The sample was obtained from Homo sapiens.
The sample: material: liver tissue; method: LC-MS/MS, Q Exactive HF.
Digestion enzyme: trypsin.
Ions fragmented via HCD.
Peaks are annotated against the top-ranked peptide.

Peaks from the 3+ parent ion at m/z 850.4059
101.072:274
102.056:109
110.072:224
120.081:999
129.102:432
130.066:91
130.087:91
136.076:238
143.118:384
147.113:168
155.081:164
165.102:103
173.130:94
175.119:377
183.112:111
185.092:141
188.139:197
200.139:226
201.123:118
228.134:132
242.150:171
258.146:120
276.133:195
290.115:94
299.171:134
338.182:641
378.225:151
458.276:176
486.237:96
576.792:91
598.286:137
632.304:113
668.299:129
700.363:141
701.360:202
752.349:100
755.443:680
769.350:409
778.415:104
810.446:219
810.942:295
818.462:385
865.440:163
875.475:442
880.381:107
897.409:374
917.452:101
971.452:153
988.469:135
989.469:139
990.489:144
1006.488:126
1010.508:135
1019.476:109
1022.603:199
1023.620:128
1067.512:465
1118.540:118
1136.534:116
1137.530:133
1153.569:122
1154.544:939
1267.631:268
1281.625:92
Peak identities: 120.08 -> imm F, 1154.54 -> y10, 338.18 -> y2, 1067.51 -> y9, 769.35 -> y6, 175.12 -> y1, 897.41 -> y7, 101.07 -> a1, 1267.63 -> y11, 136.08 -> imm Y, 200.14 -> a2, 276.13 -> internal-FQ, 242.15 -> internal-QI, 989.47 -> b9-NH3, 1010.51 -> y8, 988.47 -> b9-H2O, 299.17 -> internal-GLQ, 1137.53 -> y10-NH3, 228.13 -> b2, 668.30 -> y5, 1006.49 -> b9, 1153.57 -> b10, 258.15 -> internal-ISG, 201.12 -> internal-IS, 1136.53 -> b10-NH3, 632.30 -> b11-H2O^2, 183.11 -> internal-IS-H2O, 102.06 -> imm E, 880.38 -> y7-NH3, 173.13 -> internal-IS-CO, 1281.63 -> b11
Match: QVYKGEEATFQISGLQTNTDYR with an M+1 precursor
Match probability: 60%
Alternatives: QVYKGEEATFQ[+0.9840]ISGLQTNTDYR (confidence 30%)
The 1 Da shift has two readings: isotope or deamidation.
Protein: Fibronectin type III domain-containing protein 3B (FNDC3B, Q53EP0) | Organism: Homo sapiens